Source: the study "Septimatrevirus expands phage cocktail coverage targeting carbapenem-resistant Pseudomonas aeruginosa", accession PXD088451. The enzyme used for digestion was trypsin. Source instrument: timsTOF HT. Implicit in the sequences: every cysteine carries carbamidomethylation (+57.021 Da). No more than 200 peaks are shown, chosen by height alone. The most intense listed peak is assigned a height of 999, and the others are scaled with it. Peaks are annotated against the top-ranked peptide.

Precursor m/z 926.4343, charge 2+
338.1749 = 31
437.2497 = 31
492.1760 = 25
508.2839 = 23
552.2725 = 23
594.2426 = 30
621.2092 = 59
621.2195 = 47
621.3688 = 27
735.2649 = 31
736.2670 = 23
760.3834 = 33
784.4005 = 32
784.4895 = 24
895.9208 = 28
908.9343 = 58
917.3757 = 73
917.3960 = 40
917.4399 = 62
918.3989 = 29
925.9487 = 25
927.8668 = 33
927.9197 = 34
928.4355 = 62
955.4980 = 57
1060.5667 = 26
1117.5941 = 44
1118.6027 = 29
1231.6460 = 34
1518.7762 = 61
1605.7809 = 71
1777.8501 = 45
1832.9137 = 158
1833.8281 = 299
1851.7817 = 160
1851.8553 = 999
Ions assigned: 338.17 (y2 +YR) | 437.25 (y3 +V) | 508.28 (y4 +A) | 621.37 (y5 +L) | 1060.57 (y9) | 1117.59 (y10 +G) | 1231.65 (y11 +N) | 1518.78 (y14 +TGE) | 1605.78 (y15 +S) | 492.18 (b5) | 621.22 (b6 +E) | 735.26 (b7 +N) | 917.44 (precursor-H2O++) | 1851.86 (precursor) | 736.27 (b7 M+1) | 1118.60 (y10 M+1)
Proposed peptides: {"MDSTGENGPVENLAVYR": "99%"}
Mods: none | Monoisotopic mass: 1850.8469 Da | Mass error: +3.9 ppm | Bonds covered: 10 of 16 | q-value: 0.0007 | Observed mass: 1850.854 Da | Cleavage: one end was not made by the enzyme